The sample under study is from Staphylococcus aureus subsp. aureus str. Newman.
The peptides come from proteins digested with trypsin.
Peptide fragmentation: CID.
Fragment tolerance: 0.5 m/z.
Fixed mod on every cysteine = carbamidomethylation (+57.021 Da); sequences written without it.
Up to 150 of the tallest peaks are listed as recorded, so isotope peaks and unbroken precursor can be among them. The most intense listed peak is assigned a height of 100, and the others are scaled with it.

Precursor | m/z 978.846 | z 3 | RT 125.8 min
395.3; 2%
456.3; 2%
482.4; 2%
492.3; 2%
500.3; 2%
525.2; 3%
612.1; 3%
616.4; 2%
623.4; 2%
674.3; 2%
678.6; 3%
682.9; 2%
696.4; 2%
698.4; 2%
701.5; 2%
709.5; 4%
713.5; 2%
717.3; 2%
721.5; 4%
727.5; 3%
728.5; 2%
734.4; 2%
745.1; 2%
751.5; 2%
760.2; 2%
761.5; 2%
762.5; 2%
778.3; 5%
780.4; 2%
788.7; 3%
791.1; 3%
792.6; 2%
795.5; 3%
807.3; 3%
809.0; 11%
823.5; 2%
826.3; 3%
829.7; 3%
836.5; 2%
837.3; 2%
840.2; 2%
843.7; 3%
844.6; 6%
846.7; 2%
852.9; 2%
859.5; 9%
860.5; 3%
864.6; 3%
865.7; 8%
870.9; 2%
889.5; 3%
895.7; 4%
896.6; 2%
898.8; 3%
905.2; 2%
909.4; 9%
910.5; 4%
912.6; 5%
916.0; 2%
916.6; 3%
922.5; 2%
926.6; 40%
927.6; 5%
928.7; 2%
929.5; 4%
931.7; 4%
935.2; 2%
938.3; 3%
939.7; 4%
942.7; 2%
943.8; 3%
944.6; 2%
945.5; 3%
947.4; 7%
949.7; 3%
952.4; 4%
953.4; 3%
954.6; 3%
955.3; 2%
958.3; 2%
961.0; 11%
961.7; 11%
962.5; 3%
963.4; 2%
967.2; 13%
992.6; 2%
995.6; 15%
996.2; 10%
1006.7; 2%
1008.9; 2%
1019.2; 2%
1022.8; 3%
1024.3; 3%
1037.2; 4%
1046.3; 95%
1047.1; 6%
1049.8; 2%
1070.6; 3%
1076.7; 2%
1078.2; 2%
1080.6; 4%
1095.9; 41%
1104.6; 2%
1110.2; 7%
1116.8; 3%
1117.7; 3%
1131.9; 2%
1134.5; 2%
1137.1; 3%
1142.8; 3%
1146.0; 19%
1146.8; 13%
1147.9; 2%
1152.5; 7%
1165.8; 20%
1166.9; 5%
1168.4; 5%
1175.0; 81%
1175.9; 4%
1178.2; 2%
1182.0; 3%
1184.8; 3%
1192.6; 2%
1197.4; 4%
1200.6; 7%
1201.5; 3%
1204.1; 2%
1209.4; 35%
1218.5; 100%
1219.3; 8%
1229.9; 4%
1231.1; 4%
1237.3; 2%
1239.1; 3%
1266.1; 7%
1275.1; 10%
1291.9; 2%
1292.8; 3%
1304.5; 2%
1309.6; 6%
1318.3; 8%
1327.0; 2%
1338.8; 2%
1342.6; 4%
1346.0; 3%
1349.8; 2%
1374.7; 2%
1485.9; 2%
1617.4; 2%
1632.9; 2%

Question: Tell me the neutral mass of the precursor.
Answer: 2933.516 Da; that is (m/z − 1.00728) times 3.

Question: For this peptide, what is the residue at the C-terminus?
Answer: K (lysine).

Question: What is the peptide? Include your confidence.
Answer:
- VAESLSGTVTPQGFFAIIEKPHYDISK: 99%

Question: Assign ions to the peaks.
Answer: 500.3 -> b5; 762.5 -> y6; 859.5 -> y7; 860.5 -> y7 iso1; 945.5 -> b10; 995.6 -> y17^2; 1046.3 -> y18^2; 1095.9 -> y19^2; 1146.0 -> y20^2; 1165.8 -> y21-H2O^2; 1175.0 -> y21^2; 1218.5 -> y22^2; 1275.1 -> y23^2; 1374.7 -> b14